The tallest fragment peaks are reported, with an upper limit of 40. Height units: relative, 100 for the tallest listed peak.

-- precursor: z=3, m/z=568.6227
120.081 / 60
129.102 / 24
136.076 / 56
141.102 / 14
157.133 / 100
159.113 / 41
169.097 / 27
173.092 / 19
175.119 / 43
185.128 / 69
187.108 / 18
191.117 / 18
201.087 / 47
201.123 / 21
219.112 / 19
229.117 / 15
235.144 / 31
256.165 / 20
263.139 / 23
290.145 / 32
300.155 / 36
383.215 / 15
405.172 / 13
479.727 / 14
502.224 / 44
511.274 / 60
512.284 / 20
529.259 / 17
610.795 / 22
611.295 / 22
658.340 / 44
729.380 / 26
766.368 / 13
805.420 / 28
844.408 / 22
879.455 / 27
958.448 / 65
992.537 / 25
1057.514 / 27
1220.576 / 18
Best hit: ALAEVYVNDAFGAAHR (confidence 0.99)
Modified residues: none
Precursor mass error: +2.1 ppm
Intensity explained: 76%
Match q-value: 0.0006
Measured neutral mass: 1702.846 Da
Peptide ends: one end was not made by the enzyme
Stretches of unproven order: A1-L2, E4-V5, G12-A13, A14-H15
Annotated peaks:
157.133: a2
185.128: b2
958.448: y9
511.274: y5
120.081: immonium F
136.076: immonium Y
201.087: int. AE
658.340: y6
175.119: y1
300.155: int. AEV
235.144: int. VY-28
1057.514: y10
729.380: y7
263.139: int. VY
844.408: y8
611.295: y11^2+i
610.795: y11^2
201.123: int. EV-28
256.165: b3
512.284: y5+i
219.112: int. AF
173.092: int. AE-28
191.117: int. AF-28
1220.576: y11
529.259: y10^2
229.117: int. EV
383.215: y3
479.727: y9^2

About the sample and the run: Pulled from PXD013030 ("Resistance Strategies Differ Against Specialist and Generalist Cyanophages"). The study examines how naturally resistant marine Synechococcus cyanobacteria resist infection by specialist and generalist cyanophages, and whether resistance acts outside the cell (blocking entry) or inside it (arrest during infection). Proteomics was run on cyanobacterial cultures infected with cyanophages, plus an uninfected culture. Experimental condition: organism: Synechococcus; treatment: cyanophage infection. The proteins underwent trypsin digestion. Precursors were fragmented using HCD; instrument: Q Exactive.